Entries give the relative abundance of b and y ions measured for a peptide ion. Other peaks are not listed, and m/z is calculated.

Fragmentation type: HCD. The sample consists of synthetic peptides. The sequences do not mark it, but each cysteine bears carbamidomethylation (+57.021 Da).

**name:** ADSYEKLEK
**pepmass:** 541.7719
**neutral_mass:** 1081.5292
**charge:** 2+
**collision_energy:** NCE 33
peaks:
picco 147.113: 32 [y1+]; picco 187.071: 53 [b2+]; picco 274.103: 17 [b3+]
picco 276.155: 12 [y2+]; picco 389.239: 15 [y3+]; picco 405.224: 13 [y6++]
picco 437.167: 2 [b4+]; picco 448.740: 100 [y7++]; picco 506.253: 53 [y8++]
picco 517.334: 21 [y4+]; picco 566.209: 4 [b5+]; picco 646.377: 36 [y5+]
picco 694.304: 2 [b6+]; picco 807.388: 7 [b7+]; picco 809.440: 25 [y6+]
picco 896.472: 42 [y7+]; picco 936.431: 9 [b8+]; picco 1011.499: 10 [y8+]

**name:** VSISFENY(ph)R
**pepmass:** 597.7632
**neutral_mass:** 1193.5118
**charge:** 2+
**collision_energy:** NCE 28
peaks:
picco 175.119: 2 [y1+]; picco 187.108: 14 [b2+]; picco 300.192: 1 [b3+]
picco 387.224: 5 [b4+]; picco 404.655: 6 [y5++]; picco 418.149: 3 [y2+]
picco 448.171: 5 [y6++]; picco 504.713: 11 [y7++]; picco 532.192: 12 [y3+]
picco 661.234: 16 [y4+]; picco 808.303: 40 [y5+]; picco 895.335: 100 [y6+]
picco 1008.419: 21 [y7+]; picco 1095.451: 18 [y8+]

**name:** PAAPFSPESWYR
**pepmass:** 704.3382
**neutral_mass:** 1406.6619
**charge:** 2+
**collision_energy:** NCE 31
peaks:
picco 169.097: 68 [b2+]; picco 175.119: 11 [y1+]; picco 240.134: 55 [b3+]
picco 337.187: 3 [b4+]; picco 338.182: 2 [y2+]; picco 419.198: 4 [y6++]
picco 462.714: 3 [y7++]; picco 571.287: 3 [b6+]; picco 584.775: 24 [y9++]
picco 611.294: 11 [y4+]; picco 620.293: 9 [y10++]; picco 740.336: 3 [y5+]
picco 837.389: 49 [y6+]; picco 924.421: 39 [y7+]; picco 1071.489: 24 [y8+]
picco 1168.542: 100 [y9+]; picco 1239.579: 16 [y10+]; picco 1310.616: 10 [y11+]

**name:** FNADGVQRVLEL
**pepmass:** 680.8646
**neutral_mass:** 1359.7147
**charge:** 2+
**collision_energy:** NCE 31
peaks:
picco 132.102: 17 [y1+]; picco 261.145: 9 [y2+]; picco 262.119: 100 [b2+]
picco 333.156: 21 [b3+]; picco 374.229: 5 [y3+]; picco 444.720: 17 [b8++]
picco 448.183: 11 [b4+]; picco 494.254: 13 [b9++]; picco 550.796: 3 [b10++]
picco 629.398: 17 [y5+]; picco 757.457: 44 [y6+]; picco 856.525: 13 [y7+]
picco 888.432: 14 [b8+]; picco 913.547: 62 [y8+]; picco 987.501: 21 [b9+]
picco 1028.573: 56 [y9+]; picco 1099.611: 66 [y10+]; picco 1100.585: 54 [b10+]
picco 1213.654: 11 [y11+]; picco 1229.627: 7 [b11+]

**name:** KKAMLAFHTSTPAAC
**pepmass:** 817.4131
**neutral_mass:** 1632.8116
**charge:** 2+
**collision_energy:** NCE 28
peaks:
picco 179.048: 41 [y1+]; picco 250.086: 40 [y2+]; picco 257.197: 15 [b2+]
picco 321.123: 6 [y3+]; picco 328.234: 6 [b3+]; picco 418.175: 100 [y4+]
picco 459.275: 7 [b4+]; picco 464.265: 1 [b8++]; picco 514.789: 2 [b9++]
picco 519.223: 11 [y5+]; picco 558.305: 2 [b10++]; picco 572.359: 11 [b5+]
picco 606.255: 2 [y6+]; picco 608.829: 15 [b11++]; picco 643.396: 11 [b6+]
picco 657.355: 6 [b12++]; picco 692.874: 36 [b13++]; picco 707.303: 3 [y7+]
picco 728.392: 59 [b14++]; picco 753.366: 6 [y14++]; picco 790.464: 12 [b7+]
picco 844.362: 15 [y8+]; picco 927.523: 14 [b8+]; picco 991.430: 7 [y9+]
picco 1028.571: 9 [b9+]; picco 1062.467: 9 [y10+]; picco 1115.603: 8 [b10+]
picco 1175.551: 6 [y11+]; picco 1216.651: 38 [b11+]; picco 1306.592: 4 [y12+]
picco 1377.629: 13 [y13+]; picco 1384.741: 7 [b13+]; picco 1455.778: 8 [b14+]
picco 1505.724: 2 [y14+]

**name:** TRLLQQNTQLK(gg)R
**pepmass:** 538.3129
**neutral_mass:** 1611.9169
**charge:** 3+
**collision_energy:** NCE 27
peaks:
picco 175.119: 22 [y1+]; picco 242.666: 1 [b4++]; picco 258.156: 11 [b2+]
picco 265.674: 3 [y3++]; picco 306.695: 30 [b5++]; picco 329.703: 5 [y4++]
picco 370.724: 17 [b6++]; picco 380.227: 20 [y5++]; picco 417.257: 41 [y2+]
picco 427.746: 20 [b7++]; picco 437.249: 8 [y6++]; picco 478.270: 53 [b8++]
picco 484.324: 71 [b4+]; picco 501.278: 5 [y7++]; picco 530.341: 100 [y3+]
picco 542.299: 6 [b9++]; picco 565.307: 3 [y8++]; picco 598.841: 3 [b10++]
picco 612.383: 92 [b5+]; picco 621.849: 2 [y9++]; picco 658.399: 93 [y4+]
picco 678.391: 2 [y10++]; picco 719.910: 4 [b11++]; picco 740.441: 46 [b6+]
picco 759.447: 66 [y5+]; picco 854.484: 35 [b7+]; picco 873.490: 38 [y6+]
picco 955.532: 7 [b8+]; picco 1001.549: 9 [y7+]; picco 1083.591: 4 [b9+]
picco 1196.675: 1 [b10+]

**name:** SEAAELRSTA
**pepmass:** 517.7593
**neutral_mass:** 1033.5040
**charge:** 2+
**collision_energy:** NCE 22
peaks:
picco 191.103: 4 [y2+]; picco 217.082: 90 [b2+]; picco 278.135: 4 [y3+]
picco 288.119: 46 [b3+]; picco 359.156: 21 [b4+]; picco 409.722: 19 [y8++]
picco 422.712: 1 [b8++]; picco 434.236: 19 [y4+]; picco 473.235: 21 [b9++]
picco 474.243: 4 [y9++]; picco 488.199: 13 [b5+]; picco 547.320: 36 [y5+]
picco 601.283: 5 [b6+]; picco 676.362: 46 [y6+]; picco 747.400: 49 [y7+]
picco 757.384: 9 [b7+]; picco 818.437: 100 [y8+]; picco 844.416: 4 [b8+]
picco 945.464: 1 [b9+]

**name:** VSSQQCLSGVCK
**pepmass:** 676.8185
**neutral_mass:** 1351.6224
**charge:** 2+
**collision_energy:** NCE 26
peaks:
picco 147.113: 18 [y1+]; picco 187.108: 27 [b2+]; picco 307.143: 65 [y2+]
picco 402.198: 12 [b4+]; picco 406.212: 6 [y3+]; picco 463.233: 44 [y4+]
picco 476.223: 9 [y8++]; picco 530.257: 17 [b5+]; picco 540.252: 25 [y9++]
picco 550.265: 76 [y5+]; picco 583.768: 67 [y10++]; picco 627.284: 41 [y11++]
picco 663.349: 37 [y6+]; picco 690.288: 4 [b6+]; picco 803.372: 10 [b7+]
picco 823.380: 100 [y7+]; picco 890.404: 2 [b8+]; picco 947.425: 4 [b9+]
picco 951.439: 87 [y8+]; picco 1046.494: 12 [b10+]; picco 1079.497: 17 [y9+]
picco 1166.529: 37 [y10+]; picco 1206.524: 4 [b11+]; picco 1253.561: 21 [y11+]